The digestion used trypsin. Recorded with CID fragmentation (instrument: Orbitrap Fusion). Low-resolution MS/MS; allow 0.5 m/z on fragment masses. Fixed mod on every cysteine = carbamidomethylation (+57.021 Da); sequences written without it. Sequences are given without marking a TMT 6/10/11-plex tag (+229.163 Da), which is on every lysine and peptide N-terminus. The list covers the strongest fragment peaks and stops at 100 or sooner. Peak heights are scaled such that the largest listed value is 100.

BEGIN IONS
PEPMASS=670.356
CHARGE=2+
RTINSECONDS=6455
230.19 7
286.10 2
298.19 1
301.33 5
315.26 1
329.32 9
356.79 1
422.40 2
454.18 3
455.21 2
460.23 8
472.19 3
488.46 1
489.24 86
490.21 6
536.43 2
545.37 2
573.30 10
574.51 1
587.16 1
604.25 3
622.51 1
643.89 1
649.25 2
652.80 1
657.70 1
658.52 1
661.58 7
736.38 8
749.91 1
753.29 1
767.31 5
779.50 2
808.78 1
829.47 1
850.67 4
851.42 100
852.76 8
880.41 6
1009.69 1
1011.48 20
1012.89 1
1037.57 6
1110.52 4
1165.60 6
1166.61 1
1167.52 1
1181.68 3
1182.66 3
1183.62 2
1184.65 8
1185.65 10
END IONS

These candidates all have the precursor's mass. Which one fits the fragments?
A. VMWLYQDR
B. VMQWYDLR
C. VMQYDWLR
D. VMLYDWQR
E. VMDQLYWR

D
Compare the matched b and y ions: 5 for A, 5 for B, 5 for C, 12 for D and 5 for E.

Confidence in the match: confident
Ions assigned:
m/z 301.33: a1+
m/z 329.32: b1+
m/z 460.23: b2+
m/z 472.19: y3-NH3+
m/z 489.24: y3+
m/z 490.21: y3+ M+1
m/z 573.30: b3+
m/z 604.25: y4+
m/z 736.38: b4+
m/z 767.31: y5+
m/z 851.42: b5+
m/z 880.41: y6+
m/z 1011.48: y7+
m/z 1037.57: b6+
m/z 1165.60: b7+
m/z 1166.61: b7+ M+1